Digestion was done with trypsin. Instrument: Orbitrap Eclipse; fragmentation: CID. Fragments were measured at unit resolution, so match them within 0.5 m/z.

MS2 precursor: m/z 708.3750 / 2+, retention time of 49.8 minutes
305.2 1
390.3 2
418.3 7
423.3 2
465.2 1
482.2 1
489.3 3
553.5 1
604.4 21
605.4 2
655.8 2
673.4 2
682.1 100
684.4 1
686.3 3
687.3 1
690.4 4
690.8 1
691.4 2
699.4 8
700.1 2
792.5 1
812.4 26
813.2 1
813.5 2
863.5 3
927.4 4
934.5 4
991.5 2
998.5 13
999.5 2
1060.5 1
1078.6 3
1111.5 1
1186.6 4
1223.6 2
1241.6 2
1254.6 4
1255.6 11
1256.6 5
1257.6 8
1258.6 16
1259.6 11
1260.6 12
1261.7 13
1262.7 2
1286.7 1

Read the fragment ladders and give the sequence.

Charge 2+ and m/z 708.3750 put the neutral mass of the precursor at 1414.735 Da.

y ions in order from the C-terminus, measured from water plus a proton (19.018):
y(n) 482.2: +463.2 = a gap, left open
y(n) 812.4: +330.2 = a gap, left open
y(n) 927.4: +115.0 = D
y(n) 998.5: +71.1 = A
MH+ exceeds the last y ion by 417.2, corresponding to L/I with the terminal +304.21

b ions, from the N-terminus, starting at a proton (1.007):
b1 418.3: +417.3 = L/I with the terminal +304.21
b2 489.3: +71.0 = A
b3 604.4: +115.1 = D
b5 792.5: +188.1 = perhaps G + M, or S + T (order unknown)
b6 863.5: +71.0 = A
b7 934.5: +71.0 = A
b8 991.5: +57.0 = G
b9 1078.6: +87.1 = S
b10 1241.6: +163.0 = Y
MH+ less water exceeds the last b ion by 156.1, corresponding to R

Result: (+304.21)-LAD{188.1}AAGSYR, incomplete where a mass is shown. L stands for leucine or isoleucine, which have the same mass.

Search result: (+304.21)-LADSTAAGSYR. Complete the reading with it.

188.1: ST, 188.080 by calculation
Whole peptide: calculated 1414.738 Da, measured 1414.735.

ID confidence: very high, 99%
Labelled peaks:
* 482.2 = y4
* 812.4 = y8
* 927.4 = y9
* 998.5 = y10
* 418.3 = b1
* 489.3 = b2
* 604.4 = b3
* 792.5 = b5
* 863.5 = b6
* 934.5 = b7
* 991.5 = b8
* 1078.6 = b9
* 1241.6 = b10
* 673.4 = b4-H2O
* 1223.6 = b10-H2O
* 699.4 = parent-H2O++
* 605.4 = b3 isotope
* 999.5 = y10 isotope